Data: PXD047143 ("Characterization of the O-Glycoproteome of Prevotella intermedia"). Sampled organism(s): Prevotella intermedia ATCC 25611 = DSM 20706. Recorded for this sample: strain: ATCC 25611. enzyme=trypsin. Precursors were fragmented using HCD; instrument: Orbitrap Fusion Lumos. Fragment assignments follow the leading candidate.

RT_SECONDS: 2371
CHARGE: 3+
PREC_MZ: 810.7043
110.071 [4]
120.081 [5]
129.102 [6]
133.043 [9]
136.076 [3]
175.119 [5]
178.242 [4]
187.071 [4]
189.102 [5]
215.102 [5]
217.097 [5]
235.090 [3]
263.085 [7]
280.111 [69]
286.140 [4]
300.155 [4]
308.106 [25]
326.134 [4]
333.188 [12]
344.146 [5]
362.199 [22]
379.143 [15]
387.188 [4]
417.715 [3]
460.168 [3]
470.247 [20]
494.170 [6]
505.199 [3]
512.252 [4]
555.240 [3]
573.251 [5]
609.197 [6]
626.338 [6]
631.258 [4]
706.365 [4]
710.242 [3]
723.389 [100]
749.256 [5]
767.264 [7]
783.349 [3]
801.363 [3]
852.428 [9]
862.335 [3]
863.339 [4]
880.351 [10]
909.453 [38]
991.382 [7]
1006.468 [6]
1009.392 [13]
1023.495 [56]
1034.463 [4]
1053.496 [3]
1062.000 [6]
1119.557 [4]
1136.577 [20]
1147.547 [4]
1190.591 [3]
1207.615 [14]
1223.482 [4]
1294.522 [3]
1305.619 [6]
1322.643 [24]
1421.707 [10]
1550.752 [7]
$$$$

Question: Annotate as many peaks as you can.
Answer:
175.12,y(1) +R
333.19,y(3) +SA
470.25,y(4) +H
626.34,y(6) +GV
723.39,y(7) +P
362.20,y(7)^2+
852.43,y(8) +E
909.45,y(9) +G
1023.50,y(10) +N
512.25,y(10)^2+
1136.58,y(11) +L
1207.62,y(12) +A
1322.64,y(13) +D
1421.71,y(14) +V
1550.75,y(15) +E
1062.00,y(21)^2+
308.11,b(2) +C(+57.02)F
379.14,b(3) +A
494.17,b(4) +D
609.20,b(5) +D
710.24,b(6) +T
767.26,b(7) +G
880.35,b(8) +L
1009.39,b(9) +E
1223.48,b(11) +VD
1294.52,b(12) +A
706.37,y(7)-NH3
417.72,y(8)-H2O^2+
1006.47,y(10)-NH3
1119.56,y(11)-NH3
1190.59,y(12)-NH3
1305.62,y(13)-NH3
1053.50,y(21)-NH3^2+
749.26,b(7)-H2O
862.34,b(8)-H2O
991.38,b(9)-H2O
133.04,a(1)
280.11,a(2)
187.07,int(AD)
215.10,int(VD)
286.14,int(VDA)
300.16,int(GLE)
326.13,int(EVD-H2O)
344.15,int(EVD)
387.19,int(DTGL)
110.07,imm H
120.08,imm F
863.34,b(8)-H2O isotope

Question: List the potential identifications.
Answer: C(+57.02)FADDTGLEVDALNGEPGVHSAR 99%

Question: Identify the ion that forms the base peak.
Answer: That peak, m/z 723.389, is y(7): the last 7 residues (PGVHSAR), charge 1+.

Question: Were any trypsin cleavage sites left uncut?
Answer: Zero.

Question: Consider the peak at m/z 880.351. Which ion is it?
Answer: For m/z 880.351, the assignment is b(8): the first 8 residues (CFADDTGL), charge 1+.